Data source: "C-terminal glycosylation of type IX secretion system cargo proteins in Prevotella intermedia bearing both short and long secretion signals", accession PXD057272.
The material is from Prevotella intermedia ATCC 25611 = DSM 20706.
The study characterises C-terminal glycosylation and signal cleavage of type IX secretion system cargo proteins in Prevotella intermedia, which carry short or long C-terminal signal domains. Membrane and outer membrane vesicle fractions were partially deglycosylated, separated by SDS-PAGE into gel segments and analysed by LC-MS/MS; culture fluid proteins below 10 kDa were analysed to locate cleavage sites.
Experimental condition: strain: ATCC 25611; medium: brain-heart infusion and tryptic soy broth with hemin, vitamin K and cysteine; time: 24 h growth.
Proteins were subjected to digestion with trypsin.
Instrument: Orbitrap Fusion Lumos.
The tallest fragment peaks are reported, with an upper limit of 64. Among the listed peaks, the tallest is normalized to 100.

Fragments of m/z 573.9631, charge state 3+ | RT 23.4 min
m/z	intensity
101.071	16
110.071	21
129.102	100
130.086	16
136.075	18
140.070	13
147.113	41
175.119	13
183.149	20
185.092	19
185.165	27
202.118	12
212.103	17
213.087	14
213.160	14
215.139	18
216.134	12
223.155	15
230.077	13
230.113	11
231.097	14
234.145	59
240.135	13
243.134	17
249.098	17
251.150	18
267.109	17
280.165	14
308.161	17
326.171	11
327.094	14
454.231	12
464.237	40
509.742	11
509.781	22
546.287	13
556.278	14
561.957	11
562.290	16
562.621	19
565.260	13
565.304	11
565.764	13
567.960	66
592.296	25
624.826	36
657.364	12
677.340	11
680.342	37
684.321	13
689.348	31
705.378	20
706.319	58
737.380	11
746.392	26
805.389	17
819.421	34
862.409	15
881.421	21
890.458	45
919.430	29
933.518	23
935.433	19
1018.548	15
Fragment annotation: 147.113 y_1+ +K, 234.145 y_2+ +S, 464.237 y_4+ +TE, 592.296 y_5+ +Q, 705.378 y_6+ +L, 819.421 y_7+ +N, 890.458 y_8+ +A, 1018.548 y_9+ +K, 509.781 y_9++, 624.826 y_11++ +TE, 689.348 y_12++ +E, 230.113 b_2+ +QT, 129.102 y_1-H2O+, 130.086 y_1-NH3+, 216.134 y_2-H2O+, 680.342 y_12-H2O++, 737.380 y_13-NH3++, 212.103 b_2-H2O+, 213.087 b_2-NH3+, 326.171 b_3-NH3+, 454.231 b_4-H2O+, 684.321 b_6-H2O+, 101.071 a_1+, 202.118 a_2+, 567.960 p-H2O+++, 215.139 internal TL, 231.097 internal ET, 243.134 internal LE
Best candidate: QTLETEKANLQTESK [99%]
Modified residues: none
Mass error: -0.7 ppm
Backbone bonds with an ion: 11 of 14
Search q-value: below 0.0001
Measured neutral mass: 1718.867 Da
Order taken from the database: Q1-T2, T5-E6, T12-E13